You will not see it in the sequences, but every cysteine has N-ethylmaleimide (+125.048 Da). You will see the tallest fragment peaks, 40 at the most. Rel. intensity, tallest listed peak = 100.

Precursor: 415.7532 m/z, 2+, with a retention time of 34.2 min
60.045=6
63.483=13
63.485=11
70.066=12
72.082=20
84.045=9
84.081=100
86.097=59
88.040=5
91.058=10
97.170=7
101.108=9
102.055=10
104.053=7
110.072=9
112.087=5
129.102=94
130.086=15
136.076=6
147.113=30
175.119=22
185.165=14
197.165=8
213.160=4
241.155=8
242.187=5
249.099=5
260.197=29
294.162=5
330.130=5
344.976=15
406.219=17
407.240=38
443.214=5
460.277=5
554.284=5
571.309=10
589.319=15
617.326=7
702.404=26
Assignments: K-NH3 immonium 84.081 | y1-H2O 129.102 | L/I immonium 86.097 | precursor-NH3++ 407.240 | y1 147.113 | y2 260.197 | y6 702.404 | y5 589.319 | y1-NH3 130.086 | b5 571.309 | E immonium 102.055 | a1 101.108 | E-H2O immonium 84.045 | internal LEAE 443.214 | y4 460.277 | b5-NH3 554.284 | b2 242.187 | internal EAE 330.130
Best candidate: KLEAEIK
Posterior probability: 0.99
Modifications: none | Calculated mass: 829.4909 Da | Intensity explained: 68% | Backbone bonds with an ion: 5 of 6 | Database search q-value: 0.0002 | Protein: Karst, isoform E (kst, A8JNJ6) | Residues: 1702-1708 | Protein's organism: Drosophila melanogaster

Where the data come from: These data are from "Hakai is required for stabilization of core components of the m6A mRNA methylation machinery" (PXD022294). Material from Drosophila melanogaster was analysed. Sample details: strain: S2R+; material: cells; genotype: control knockdown (lacZ dsRNA). The sample was digested using trypsin. Mass spectrometer Q Exactive Plus, fragmentation HCD.